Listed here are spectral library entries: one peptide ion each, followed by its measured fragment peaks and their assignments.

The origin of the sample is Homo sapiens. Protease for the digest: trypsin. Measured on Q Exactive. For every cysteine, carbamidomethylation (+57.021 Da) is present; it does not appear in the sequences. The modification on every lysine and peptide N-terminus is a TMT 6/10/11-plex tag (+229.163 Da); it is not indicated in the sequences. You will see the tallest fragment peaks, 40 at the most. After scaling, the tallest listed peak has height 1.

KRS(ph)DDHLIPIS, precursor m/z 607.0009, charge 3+
110.071/0.715 <immonium H>
120.081/0.159
139.086/0.111
159.133/0.093
167.081/0.192
176.159/0.108
183.149/1.000
188.159/0.110
211.144/0.366
230.170/0.867 <whole tag>
248.180/0.486
258.160/0.300
316.186/0.186 <y3>
348.206/0.156
359.212/0.098
366.205/0.385
376.275/0.588
393.892/0.144
464.292/0.118 <b4-H3PO4²⁺>
472.805/0.086
473.296/0.099
487.307/0.151
504.333/0.271
513.289/0.098 <b4²⁺>
521.805/0.636 <b5-H3PO4²⁺>
530.811/0.212
533.963/0.142
541.802/0.087
570.793/0.269 <b5²⁺>
576.337/0.210
581.329/0.097
581.821/0.121
590.334/0.644 <b6-H3PO4²⁺>
599.339/0.108
601.386/0.587
632.879/0.325
639.323/0.123 <b6²⁺>
646.875/0.171 <b7-H3PO4²⁺>
698.440/0.089
731.403/0.146
P(correct): 99%

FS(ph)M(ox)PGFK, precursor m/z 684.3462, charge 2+
110.071/0.437
120.080/0.053 <immonium F>
155.081/0.046
155.125/0.042
167.081/0.054
169.133/0.064
173.149/0.122
175.119/0.110
175.156/0.067
186.153/0.104
188.159/0.046
199.107/0.049
227.102/0.054
230.170/1.000 <whole tag>
248.180/0.395
317.202/0.044
345.197/0.046
349.243/0.105 <a1>
359.028/0.082
376.275/0.351 <y1>
377.238/0.074 <b1>
393.232/0.045
446.260/0.134 <b2-H3PO4>
473.328/0.227
484.323/0.067
523.341/0.061 <y2>
544.303/0.045
557.277/0.053
603.858/0.217
612.864/0.246
620.397/0.044
659.356/0.043
675.401/0.069
677.417/0.120 <y4>
678.419/0.162
867.541/0.054
1050.587/0.058
1051.589/0.102
1052.592/0.105
1069.606/0.054
P(correct): 98%

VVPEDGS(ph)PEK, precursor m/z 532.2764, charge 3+
139.086/0.066
167.081/0.067
176.159/0.023
188.159/0.029
196.108/0.209
199.107/0.077 <internal PE-CO>
224.102/0.034
227.102/0.061 <internal PE>
230.170/0.421 <whole tag>
293.124/0.077
301.243/0.233 <a1>
301.689/0.074 <y3²⁺>
328.234/0.031
328.254/0.044
329.238/0.719 <b1>
336.199/0.023 <y4-H3PO4²⁺>
342.129/0.046 <internal PED>
364.710/0.063 <y5-H3PO4²⁺>
376.275/0.369 <y1>
400.311/0.121 <a2>
404.156/0.033
422.166/0.024
427.304/0.032
428.306/1.000 <b2>
450.160/0.030
464.756/0.049
473.762/0.103
487.307/0.193 <y2-H2O>
505.317/0.448 <y2>
515.302/0.024
519.219/0.028
602.371/0.099 <y3>
626.406/0.069 <a4>
654.402/0.120 <b4>
671.390/0.024 <y4-H3PO4>
728.411/0.079 <y5-H3PO4>
769.427/0.090 <b5>
843.438/0.057 <y6-H3PO4>
895.468/0.026 <b7-H3PO4>
972.482/0.025 <y7-H3PO4>
P(correct): 99%

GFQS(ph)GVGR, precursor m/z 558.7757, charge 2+
110.071/0.255
112.087/0.176 <immonium R-NH3>
115.086/0.126
116.070/0.113
120.081/0.168 <immonium F>
158.092/0.295 <y1-NH3>
175.119/0.396 <y1>
176.159/0.140
188.159/0.271
208.108/0.108
215.114/0.178 <y2-NH3>
230.170/0.999 <whole tag>
232.140/0.096 <y2>
248.180/1.000
273.212/0.130
287.191/0.162 <b1>
330.686/0.185
345.196/0.165
376.275/0.263
388.229/0.131 <y4>
402.217/0.140
406.264/0.186 <a2>
434.259/0.174 <b2>
461.254/0.113
489.251/0.145
509.785/0.556 <p-H3PO4²⁺>
518.789/0.190
546.271/0.100
562.319/0.130 <b3>
613.386/0.119
629.307/0.095
631.340/0.099 <b4-H3PO4>
660.365/0.096
688.360/0.390 <b5-H3PO4>
759.435/0.221
787.432/0.117 <b6-H3PO4>
789.397/0.127
860.434/0.449
861.435/0.667
879.441/0.097
P(correct): 99%

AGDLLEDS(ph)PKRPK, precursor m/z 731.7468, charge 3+
155.126/0.089
156.123/0.152
158.130/0.078
173.150/0.117
186.153/0.088
230.170/0.990 <whole tag>
273.212/0.153 <a1>
301.207/0.185 <b1>
358.228/0.071 <b2>
401.270/0.072
473.255/1.000 <b3>
473.328/0.412 <y2>
533.861/0.212 <y5-NH3²⁺>
542.374/0.665 <y5²⁺>
562.886/0.075
576.884/0.290 <y6-H3PO4²⁺>
585.890/0.266
586.340/0.316 <b4>
625.885/0.070
634.397/0.135 <y7-H3PO4²⁺>
689.755/0.113
693.083/0.079
693.413/0.228
699.086/0.812 <p-H3PO4³⁺>
705.090/0.258
790.954/0.080
812.007/0.114 <y10-H3PO4²⁺>
828.464/0.162 <b6>
927.613/0.072
928.624/0.121
934.045/0.087
943.492/0.329 <b7>
961.052/0.105
962.056/0.110
962.554/0.146
969.566/0.176
970.064/0.272
970.566/0.439
979.069/0.088
1012.512/0.168 <b8-H3PO4>
P(correct): 99%